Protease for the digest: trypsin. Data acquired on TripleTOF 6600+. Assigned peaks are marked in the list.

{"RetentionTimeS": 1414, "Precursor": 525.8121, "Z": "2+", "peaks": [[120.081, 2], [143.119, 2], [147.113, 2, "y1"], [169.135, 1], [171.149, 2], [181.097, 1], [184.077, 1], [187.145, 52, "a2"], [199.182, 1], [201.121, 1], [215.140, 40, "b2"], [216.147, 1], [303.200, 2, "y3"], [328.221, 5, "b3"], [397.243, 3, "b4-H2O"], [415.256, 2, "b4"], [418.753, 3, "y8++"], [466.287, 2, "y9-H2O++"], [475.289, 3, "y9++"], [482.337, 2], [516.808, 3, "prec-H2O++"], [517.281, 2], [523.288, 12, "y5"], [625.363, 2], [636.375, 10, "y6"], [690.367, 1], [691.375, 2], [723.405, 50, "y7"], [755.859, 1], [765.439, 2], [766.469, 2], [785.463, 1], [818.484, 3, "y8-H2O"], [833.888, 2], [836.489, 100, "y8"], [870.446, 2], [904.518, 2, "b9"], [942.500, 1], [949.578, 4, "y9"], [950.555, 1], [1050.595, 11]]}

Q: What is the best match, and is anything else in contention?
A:
* TLLSLGYGVK - 99%

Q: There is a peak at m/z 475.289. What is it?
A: The m/z 475.289 peak is y9++, meaning the last 9 residues (LLSLGYGVK), charge 2+.

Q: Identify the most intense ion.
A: m/z 836.489 is due to y8, that is, the last 8 residues (LSLGYGVK), charge 1+.

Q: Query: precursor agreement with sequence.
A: The computed m/z is 525.8133; the error is therefore -2.3 ppm.

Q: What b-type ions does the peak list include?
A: b2, b3, b4 and b9.